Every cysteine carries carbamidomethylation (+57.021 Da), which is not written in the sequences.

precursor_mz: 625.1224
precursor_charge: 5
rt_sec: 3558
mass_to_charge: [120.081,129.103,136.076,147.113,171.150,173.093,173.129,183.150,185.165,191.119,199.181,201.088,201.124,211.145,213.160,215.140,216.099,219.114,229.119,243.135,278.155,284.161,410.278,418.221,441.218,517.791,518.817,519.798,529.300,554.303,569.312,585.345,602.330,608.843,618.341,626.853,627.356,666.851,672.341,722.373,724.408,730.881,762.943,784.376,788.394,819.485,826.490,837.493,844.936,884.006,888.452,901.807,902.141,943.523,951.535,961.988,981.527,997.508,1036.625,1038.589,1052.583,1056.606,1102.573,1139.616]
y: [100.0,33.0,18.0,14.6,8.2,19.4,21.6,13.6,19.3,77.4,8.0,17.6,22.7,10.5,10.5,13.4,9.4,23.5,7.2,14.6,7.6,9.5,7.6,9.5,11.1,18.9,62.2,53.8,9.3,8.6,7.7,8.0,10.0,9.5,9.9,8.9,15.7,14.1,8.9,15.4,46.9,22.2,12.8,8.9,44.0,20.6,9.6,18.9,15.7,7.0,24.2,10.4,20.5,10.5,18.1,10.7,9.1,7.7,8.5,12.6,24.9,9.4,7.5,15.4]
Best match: AFAEEEIKPIAFSLDQENRFPDEAVKK
ID confidence: fairly high
Elemental formula: C141H217N35O45; Mass error: -0.4 ppm; Explained intensity: 40%; Bond coverage: 12 of 26; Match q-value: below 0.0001; Precursor neutral mass: 3120.576 Da; Order taken from the database: A1-F2, A3-E4, E5-K8, P9-I10, N18-K26
What each peak is: immonium F 120.08, a2 191.12, y13²⁺ 788.39, y1-H2O 129.10, y15²⁺ 888.45, b2 219.11, y12²⁺ 730.88, y23³⁺ 13C 902.14, y14²⁺ 844.94, y12-NH3²⁺ 722.37, y1 147.11, y11²⁺ 666.85, y16²⁺ 961.99, y23³⁺ 901.81, y10²⁺ 602.33, internal-NRF 418.22, y17²⁺ 997.51, internal-KPIA 410.28, y19²⁺ 1102.57

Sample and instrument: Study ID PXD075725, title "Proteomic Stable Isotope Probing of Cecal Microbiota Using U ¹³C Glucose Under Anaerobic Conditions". Protein cleavage by trypsin. The mass spectrometer used was Orbitrap Fusion Lumos, with HCD as the fragmentation method.